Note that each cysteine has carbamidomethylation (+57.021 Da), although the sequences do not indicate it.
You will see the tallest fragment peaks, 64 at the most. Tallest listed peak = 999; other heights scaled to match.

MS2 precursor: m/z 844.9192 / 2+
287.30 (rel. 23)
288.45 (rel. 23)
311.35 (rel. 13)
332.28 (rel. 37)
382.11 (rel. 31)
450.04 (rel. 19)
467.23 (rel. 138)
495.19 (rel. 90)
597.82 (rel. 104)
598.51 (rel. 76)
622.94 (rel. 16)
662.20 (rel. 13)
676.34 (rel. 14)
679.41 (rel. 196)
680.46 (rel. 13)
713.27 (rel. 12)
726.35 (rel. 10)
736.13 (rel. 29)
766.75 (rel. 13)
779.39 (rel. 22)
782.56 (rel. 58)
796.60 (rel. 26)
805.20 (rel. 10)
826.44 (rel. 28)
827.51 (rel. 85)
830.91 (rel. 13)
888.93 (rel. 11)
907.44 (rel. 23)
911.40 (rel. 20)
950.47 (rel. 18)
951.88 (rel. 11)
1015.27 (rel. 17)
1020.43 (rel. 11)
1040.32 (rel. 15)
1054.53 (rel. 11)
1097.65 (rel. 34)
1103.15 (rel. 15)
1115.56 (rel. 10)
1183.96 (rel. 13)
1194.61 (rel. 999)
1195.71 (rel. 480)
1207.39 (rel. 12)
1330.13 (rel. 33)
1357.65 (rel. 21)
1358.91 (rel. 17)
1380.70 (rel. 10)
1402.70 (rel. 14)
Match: FALYPGEEFEFALR (0.99)
Modifications: none
Elemental formula: C82H113N17O22
Theoretical neutral mass: 1687.8246 Da
Precursor error: -0.5 ppm
Share of listed intensity explained: 77%
Bonds covered: 6 of 13
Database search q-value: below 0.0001
Precursor neutral mass: 1687.824 Da
Stretches of unproven order: F1-A2, G6-E7, F9-R14
What each peak is: 1194.61 y(10), 1195.71 y(10) isotope, 679.41 y(11)^2+, 467.23 a(4), 597.82 y(10)^2+, 495.19 b(4), 782.56 y(6), 332.28 b(3), 1097.65 y(9), 736.13 y(12)^2+, 907.44 b(8), 1357.65 y(11), 911.40 y(7)

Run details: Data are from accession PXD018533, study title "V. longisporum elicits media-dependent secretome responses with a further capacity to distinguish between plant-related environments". The biological material was derived from Verticillium longisporum. Protease used: trypsin. Instrument used: LTQ Orbitrap Velos. Fragmentation used: CID. Fragments were measured at unit resolution, so match them within 0.5 m/z.